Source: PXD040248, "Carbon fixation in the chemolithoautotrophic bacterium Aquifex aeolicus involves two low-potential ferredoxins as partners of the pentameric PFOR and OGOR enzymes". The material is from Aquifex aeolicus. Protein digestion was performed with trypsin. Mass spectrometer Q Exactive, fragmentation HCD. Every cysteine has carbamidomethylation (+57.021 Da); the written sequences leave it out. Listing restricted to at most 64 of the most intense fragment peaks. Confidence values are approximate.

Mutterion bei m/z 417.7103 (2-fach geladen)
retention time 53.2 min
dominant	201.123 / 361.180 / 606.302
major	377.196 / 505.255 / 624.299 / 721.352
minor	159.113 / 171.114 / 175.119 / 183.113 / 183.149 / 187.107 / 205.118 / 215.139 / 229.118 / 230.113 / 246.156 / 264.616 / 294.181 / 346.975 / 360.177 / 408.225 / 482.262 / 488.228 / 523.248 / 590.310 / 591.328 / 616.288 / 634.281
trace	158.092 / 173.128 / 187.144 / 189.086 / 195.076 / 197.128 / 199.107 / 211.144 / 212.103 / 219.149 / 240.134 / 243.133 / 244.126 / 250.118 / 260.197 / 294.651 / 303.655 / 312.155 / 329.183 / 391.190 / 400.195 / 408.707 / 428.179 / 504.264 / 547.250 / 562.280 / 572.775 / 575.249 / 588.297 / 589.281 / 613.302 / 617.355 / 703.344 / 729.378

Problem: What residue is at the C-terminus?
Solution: Arginine, R.

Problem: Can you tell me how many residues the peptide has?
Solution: 7 residues in total.

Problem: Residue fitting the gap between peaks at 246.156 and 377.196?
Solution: The gap amounts to 131.040; the matching residue is methionine (M) at residue mass 131.040.

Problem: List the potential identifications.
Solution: DLTQMAR (confidence 0.99)

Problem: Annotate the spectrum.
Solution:
ion	m/z
y1-NH3	158.09
y1	175.12
int(LT-CO)	187.14
int(LT-H2O)	197.13
a2	201.12
int(TQ-H2O)	212.10
int(LT)	215.14
b2	229.12
int(TQ)	230.11
y2	246.16
y5-H2O++	294.65
y5++	303.66
b3-H2O	312.16
y3	377.20
precursor-H2O++	408.71
y4-NH3	488.23
y4	505.26
y5-H2O	588.30
y5-NH3	589.28
y5	606.30

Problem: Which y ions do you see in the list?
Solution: y1, y2, y3, y4 and y5.

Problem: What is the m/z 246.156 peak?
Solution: m/z 246.156 = y2; the last 2 residues (AR), charge 1+.

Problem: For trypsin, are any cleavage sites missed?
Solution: No.

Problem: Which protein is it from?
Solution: ATP-dependent Clp protease (clpC, O67325), residues 162 to 168.